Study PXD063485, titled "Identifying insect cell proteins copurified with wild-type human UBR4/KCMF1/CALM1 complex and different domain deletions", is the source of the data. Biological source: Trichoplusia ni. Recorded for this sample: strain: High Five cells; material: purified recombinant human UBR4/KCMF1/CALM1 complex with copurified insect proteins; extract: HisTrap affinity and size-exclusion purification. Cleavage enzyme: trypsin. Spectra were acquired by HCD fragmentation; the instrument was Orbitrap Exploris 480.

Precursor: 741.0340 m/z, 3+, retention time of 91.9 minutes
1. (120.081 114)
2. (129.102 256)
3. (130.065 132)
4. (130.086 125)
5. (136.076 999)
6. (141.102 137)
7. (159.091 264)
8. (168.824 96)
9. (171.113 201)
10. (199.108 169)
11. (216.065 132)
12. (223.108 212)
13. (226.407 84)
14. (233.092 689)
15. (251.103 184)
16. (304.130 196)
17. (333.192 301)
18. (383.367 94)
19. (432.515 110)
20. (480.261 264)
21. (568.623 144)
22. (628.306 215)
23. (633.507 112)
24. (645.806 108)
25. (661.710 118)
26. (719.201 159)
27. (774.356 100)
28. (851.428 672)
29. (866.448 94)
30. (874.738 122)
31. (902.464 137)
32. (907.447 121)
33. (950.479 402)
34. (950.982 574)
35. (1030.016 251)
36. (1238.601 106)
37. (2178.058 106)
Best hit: YSAPTPQRPANGDWSIFWK
Assignment confidence: 90%
Alternative assignments: none found
Elemental formula: C104H145N27O28 | Calculated monoisotopic mass: 2220.0752 Da | Precursor mass error: +2.2 ppm | Matched intensity: 68% | Protein: Protein purity of essence (LOC113494523, A0A7E5VK81) | Observed mass: 2220.080 Da | Order not shown by the fragments: Y1-S2, P4-T5, P6-I16, W18-K19
Labelled peaks: 333.192: y2+, 480.261: y3+, 851.428: y14++, 950.479: y16++, 251.103: b2+, 129.102: y1-H2O+, 130.086: y1-NH3+, 233.092: b2-H2O+, 304.130: b3-H2O+, 223.108: a2+, 171.113: internal PT-CO, 199.108: internal PT, 120.081: F immonium, 136.076: Y immonium, 159.091: W immonium, 950.982: y16++ isotope